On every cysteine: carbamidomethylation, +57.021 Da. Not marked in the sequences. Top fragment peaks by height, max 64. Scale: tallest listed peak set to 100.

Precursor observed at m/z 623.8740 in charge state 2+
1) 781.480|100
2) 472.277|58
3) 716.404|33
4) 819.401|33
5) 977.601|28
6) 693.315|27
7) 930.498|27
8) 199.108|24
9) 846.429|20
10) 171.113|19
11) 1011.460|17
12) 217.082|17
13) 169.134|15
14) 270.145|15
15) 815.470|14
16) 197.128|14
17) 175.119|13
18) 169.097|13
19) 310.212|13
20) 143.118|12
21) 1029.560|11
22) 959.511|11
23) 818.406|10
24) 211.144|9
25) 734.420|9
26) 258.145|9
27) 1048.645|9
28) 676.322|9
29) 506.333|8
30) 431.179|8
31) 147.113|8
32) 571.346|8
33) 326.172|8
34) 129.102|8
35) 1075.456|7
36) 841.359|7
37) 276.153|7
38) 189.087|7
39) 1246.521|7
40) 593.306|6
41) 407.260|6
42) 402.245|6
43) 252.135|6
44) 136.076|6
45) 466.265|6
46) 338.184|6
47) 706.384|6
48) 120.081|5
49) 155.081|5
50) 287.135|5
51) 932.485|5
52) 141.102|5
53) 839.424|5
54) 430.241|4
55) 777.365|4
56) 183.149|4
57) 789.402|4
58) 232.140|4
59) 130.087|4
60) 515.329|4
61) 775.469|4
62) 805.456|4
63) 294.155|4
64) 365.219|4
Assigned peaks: 147.113 [y1], 276.153 [y2], 472.277 [y4], 571.346 [y5], 781.480 [y7], 977.601 [y9], 1048.645 [y10], 199.108 [b2], 270.145 [b3], 466.265 [b5], 775.469 [b8], 129.102 [y1-H2O], 130.087 [y1-NH3], 258.145 [y2-H2O], 252.135 [b3-H2O], 171.113 [a2], 310.212 [int VPL], 326.172 [int PVE], 365.219 [int PAPV], 506.333 [int PVPLV]
ID: TPAPVPLVPVEK
Confidence: 99%
Modified residues: none | Molecular formula: C59H99N13O16 | Calculated monoisotopic mass: 1245.7333 Da | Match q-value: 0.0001 | Stretches of unproven order: T1-P2, P4-V5, P6-L7, P9-V10
Apparently also in the isolation window: TDVDVSNLGIGR (2+), giving 175.119 [y1], 217.082 [b2], 232.140 [y2], 402.245 [y4], 431.179 [b4], 515.329 [y5], 716.404 [y7], 815.470 [y8], 930.498 [y9]

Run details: Conditions of this sample: organism: Cuerna striata; material: spermatostyles (pooled from several males); extract: SDS-PAGE gel slice, in-gel tryptic digest; fraction: gel slice 3. The peptides come from proteins digested with trypsin. MS/MS acquired on Orbitrap Fusion Lumos.